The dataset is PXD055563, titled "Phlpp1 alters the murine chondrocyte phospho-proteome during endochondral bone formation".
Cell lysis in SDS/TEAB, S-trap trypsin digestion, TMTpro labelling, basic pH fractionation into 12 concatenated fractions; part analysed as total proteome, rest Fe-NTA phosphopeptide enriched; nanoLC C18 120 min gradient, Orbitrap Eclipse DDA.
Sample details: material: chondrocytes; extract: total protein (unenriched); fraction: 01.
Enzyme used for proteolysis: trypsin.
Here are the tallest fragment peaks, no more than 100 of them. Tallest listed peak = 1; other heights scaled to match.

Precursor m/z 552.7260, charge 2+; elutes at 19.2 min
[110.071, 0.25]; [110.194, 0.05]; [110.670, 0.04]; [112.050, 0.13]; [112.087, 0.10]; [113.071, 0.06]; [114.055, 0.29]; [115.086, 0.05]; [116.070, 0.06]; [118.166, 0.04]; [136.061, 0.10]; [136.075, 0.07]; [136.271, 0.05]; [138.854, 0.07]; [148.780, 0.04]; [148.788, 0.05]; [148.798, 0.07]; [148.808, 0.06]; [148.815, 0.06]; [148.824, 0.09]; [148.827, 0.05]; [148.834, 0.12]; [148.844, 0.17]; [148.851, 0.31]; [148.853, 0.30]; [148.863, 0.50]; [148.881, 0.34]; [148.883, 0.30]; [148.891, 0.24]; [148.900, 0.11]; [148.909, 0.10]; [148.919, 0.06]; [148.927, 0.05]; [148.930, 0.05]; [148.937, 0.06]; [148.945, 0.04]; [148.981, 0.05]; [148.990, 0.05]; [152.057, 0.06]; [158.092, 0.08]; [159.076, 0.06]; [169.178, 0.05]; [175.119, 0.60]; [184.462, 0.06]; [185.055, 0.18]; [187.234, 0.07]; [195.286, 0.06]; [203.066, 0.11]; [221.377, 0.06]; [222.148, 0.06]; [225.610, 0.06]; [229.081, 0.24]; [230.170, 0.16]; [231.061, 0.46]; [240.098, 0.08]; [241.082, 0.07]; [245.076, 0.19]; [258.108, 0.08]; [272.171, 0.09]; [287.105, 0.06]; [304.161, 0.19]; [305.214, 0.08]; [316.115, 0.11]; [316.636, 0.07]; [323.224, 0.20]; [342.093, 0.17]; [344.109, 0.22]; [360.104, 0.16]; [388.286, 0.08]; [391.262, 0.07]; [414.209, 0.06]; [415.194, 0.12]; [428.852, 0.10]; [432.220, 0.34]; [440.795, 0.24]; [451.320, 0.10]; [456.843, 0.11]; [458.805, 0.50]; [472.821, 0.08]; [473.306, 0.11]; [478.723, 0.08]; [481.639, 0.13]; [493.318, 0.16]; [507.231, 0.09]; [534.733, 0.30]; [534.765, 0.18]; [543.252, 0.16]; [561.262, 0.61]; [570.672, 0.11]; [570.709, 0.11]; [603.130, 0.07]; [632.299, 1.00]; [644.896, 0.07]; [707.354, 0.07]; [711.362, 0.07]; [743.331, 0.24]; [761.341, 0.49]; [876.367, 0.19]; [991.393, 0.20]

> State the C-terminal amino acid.
Arginine, i.e. R.

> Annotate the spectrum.
imm(R-17) (112.087), b1 (114.055), y1-17 (158.092), y1 (175.119), b2 (229.081), y2 (304.161), a3 (316.115), internal DDE-18 (342.093), b3 (344.109), internal DDE (360.104), y3-18 (414.209), y3-17 (415.194), y3 (432.220), y4-18 (543.252), y4 (561.262), y5 (632.299), y6-18 (743.331), y6 (761.341), y7 (876.367), y8 (991.393)

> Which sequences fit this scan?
{"(ac)-ADDEAEQER": "99%"}

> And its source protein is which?
Zinc finger protein 292 (Zfp292, Q9Z2U2), residues 2 to 10.

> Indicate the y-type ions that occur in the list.
y1, y2, y3, y4, y5, y6, y7 and y8.

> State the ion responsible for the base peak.
The peak at m/z 632.299 is assigned to y5, which represents the last 5 residues (AEQER), charge 1+.